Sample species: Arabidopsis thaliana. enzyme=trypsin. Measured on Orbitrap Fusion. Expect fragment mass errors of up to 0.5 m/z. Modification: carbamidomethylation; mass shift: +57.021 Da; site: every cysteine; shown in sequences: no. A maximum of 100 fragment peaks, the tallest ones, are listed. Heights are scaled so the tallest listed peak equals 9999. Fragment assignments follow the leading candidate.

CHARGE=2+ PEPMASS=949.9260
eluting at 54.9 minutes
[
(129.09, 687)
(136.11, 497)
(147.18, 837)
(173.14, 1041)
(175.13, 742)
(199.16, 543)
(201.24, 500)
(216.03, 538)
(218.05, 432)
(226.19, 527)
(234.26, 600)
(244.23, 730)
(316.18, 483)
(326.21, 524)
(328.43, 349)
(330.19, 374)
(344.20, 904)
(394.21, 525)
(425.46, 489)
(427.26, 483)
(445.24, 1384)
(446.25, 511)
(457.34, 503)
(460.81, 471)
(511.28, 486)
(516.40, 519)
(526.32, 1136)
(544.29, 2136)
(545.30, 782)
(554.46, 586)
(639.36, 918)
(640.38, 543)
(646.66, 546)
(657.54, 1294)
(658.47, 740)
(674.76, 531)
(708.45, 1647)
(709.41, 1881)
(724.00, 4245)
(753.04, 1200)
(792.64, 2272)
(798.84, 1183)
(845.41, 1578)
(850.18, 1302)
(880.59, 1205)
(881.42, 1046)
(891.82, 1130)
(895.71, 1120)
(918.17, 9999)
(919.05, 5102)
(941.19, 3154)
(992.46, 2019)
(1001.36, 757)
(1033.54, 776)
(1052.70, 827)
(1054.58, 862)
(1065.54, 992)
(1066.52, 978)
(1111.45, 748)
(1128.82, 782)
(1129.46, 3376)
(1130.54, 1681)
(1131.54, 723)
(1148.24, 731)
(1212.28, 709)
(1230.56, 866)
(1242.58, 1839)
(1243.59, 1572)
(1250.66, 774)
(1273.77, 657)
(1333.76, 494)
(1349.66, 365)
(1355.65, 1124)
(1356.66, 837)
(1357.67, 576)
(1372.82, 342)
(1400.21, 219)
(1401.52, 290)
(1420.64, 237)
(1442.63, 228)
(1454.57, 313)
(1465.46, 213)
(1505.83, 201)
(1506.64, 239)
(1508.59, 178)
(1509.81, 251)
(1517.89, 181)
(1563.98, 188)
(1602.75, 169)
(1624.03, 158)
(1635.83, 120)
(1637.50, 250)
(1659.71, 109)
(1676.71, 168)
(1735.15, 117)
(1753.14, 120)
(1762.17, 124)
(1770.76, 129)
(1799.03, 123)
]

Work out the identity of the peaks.
| m/z | ion |
|---|---|
| 1129.46 | y9+ |
| 941.19 | p-H2O++ |
| 792.64 | y13++ |
| 544.29 | b5+ |
| 992.46 | y8+ |
| 1242.58 | y10+ |
| 1130.54 | y9+ M+1 |
| 845.41 | y7+ |
| 1243.59 | y10+ M+1 |
| 445.24 | b4+ |
| 850.18 | y14++ |
| 657.54 | b6+ |
| 526.32 | b5-H2O+ |
| 1355.65 | y11+ |
| 173.14 | a2+ |
| 639.36 | b6-H2O+ |
| 1054.58 | b9+ |
| 147.18 | y1+ |
| 1356.66 | y11+ M+1 |
| 545.30 | b5+ M+1 |
| 1111.45 | y9-H2O+ |
| 129.09 | y1-H2O+ |
| 234.26 | y2+ |
| 394.21 | y3+ |
| 516.40 | a5+ |
| 446.25 | b4+ M+1 |
| 201.24 | b2+ |
| 427.26 | b4-H2O+ |
| 316.18 | b3+ |
| 1454.57 | y12+ |
| 1505.83 | b13+ |

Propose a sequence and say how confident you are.
TVDEVILHFGSM[Oxidation]CCSK
Reliability: 99%
Close rivals: -